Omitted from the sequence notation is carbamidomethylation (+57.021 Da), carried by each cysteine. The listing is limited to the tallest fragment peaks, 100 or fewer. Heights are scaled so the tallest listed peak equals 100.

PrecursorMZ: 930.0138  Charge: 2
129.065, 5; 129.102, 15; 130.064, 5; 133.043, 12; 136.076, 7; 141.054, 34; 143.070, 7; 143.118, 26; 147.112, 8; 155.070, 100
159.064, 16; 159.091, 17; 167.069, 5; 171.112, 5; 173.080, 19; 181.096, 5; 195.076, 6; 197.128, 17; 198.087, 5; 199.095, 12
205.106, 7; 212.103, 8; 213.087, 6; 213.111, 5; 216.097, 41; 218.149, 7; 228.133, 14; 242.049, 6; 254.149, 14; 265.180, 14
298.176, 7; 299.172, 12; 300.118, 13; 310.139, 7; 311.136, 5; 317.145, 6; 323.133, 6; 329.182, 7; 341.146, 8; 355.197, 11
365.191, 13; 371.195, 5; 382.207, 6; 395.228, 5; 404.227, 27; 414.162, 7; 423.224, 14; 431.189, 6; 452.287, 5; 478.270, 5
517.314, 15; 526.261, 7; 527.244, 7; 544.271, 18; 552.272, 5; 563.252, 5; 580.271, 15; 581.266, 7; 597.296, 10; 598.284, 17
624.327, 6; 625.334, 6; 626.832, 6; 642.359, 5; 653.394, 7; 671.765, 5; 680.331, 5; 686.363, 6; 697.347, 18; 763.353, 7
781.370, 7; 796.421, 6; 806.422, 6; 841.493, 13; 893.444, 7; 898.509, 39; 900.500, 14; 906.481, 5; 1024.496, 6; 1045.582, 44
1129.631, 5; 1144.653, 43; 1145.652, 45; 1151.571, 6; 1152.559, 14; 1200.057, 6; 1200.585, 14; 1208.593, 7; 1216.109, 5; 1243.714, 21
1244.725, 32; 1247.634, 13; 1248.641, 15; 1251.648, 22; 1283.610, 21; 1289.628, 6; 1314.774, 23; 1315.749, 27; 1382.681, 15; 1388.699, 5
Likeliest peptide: TNTNLAVVFGPNLLWAK selected as M+1 - strong, 90%
Molecular formula: C87H136N22O23 | Intensity explained: 40% | Protein match: Rho GTPase-activating protein 1 (ARHGAP1, Q07960) | Protein's organism: Homo sapiens | Stretches of unproven order: T1-N2, P11-L13
Fragment ions: {"y1-H2O": 129.10, "y1": 147.11, "immonium W": 159.09, "b2-H2O": 198.09, "b2": 216.10, "y2": 218.15, "int. NLA": 299.17, "b3-NH3": 300.12, "b3": 317.15, "int. TNL": 329.18, "int. GPNL": 382.21, "y3": 404.23, "b4-NH3": 414.16, "b4": 431.19, "y4": 517.31, "b5-H2O": 526.26, "b5-NH3": 527.24, "b5": 544.27, "b6-H2O": 597.30, "b6-NH3": 598.28, "b7-NH3": 697.35, "b8-NH3": 796.42, "y7": 841.49, "y8": 898.51, "y9": 1045.58, "y10": 1144.65, "y10+i": 1145.65, "y11": 1243.71, "y11+i": 1244.73}

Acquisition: Source species: Homo sapiens. The spectra were recorded with HCD fragmentation.